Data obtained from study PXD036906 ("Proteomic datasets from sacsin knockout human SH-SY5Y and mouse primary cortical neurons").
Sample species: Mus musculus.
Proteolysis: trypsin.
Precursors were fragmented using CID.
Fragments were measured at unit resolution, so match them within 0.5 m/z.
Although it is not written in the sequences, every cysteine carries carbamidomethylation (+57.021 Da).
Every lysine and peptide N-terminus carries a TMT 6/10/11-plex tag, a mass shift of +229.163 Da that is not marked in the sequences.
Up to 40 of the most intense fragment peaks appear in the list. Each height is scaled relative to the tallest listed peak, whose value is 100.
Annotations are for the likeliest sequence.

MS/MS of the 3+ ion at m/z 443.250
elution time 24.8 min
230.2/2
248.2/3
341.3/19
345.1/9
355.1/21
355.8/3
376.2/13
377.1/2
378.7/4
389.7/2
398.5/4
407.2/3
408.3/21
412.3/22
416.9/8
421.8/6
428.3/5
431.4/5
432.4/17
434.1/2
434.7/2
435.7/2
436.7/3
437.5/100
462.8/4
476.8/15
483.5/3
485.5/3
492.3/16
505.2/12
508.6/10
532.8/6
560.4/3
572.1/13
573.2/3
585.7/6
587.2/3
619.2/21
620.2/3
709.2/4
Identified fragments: 376.2: y1 +K | 505.2: y2 +E | 619.2: y3 +N | 378.7: y4^2 +H | 407.2: y5^2 +G | 435.7: y6^2 +G | 492.3: y7^2 +I | 345.1: b1 +D | 572.1: b4 +IGG | 709.2: b5 +H | 355.1: b5^2 | 412.3: b6^2 +N | 476.8: b7^2 +E | 437.5: prec-H2O^3 | 377.1: y1 isotope | 573.2: b4 isotope | 620.2: y3 isotope
Proposed peptide: DIGGHNEK (confident, 99%)
Calculated monoisotopic mass: 1326.7298 Da
Intensity explained: 65%
From protein: Chondroitin sulfate synthase 3 (Chsy3, Q5DTK1)
Organism: Mus musculus
Stretches of unproven order: none